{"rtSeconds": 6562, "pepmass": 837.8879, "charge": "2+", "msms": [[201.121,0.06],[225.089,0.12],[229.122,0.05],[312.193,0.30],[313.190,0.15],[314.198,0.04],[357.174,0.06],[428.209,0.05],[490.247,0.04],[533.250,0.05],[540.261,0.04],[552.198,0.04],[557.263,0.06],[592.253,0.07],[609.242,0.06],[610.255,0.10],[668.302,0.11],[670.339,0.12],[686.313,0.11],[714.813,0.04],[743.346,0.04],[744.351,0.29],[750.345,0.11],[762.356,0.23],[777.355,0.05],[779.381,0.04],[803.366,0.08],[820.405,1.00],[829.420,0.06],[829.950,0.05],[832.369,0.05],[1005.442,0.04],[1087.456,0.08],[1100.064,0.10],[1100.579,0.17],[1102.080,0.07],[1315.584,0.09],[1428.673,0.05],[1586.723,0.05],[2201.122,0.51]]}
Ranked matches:
1. DLQAEIDDGEVEIASA 90%
Molecular formula: C69H111N17O31 | Monoisotopic mass: 1673.7632 Da | Bond coverage: 6 of 15 | Order taken from the database: D1-L2, D7-V11, E12-A16
Assignments: {"201.121": "a2+", "229.122": "b2+", "357.174": "b3+", "428.209": "b4+", "490.247": "y5+", "557.263": "b5+", "670.339": "b6+", "1005.442": "y10+", "1428.673": "y14-H2O+"}

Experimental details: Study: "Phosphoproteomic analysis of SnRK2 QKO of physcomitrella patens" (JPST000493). Sample details: organism: Physcomitrella patens. The protease here was trypsin. The mass spectrometer used for acquisition was TripleTOF 5600.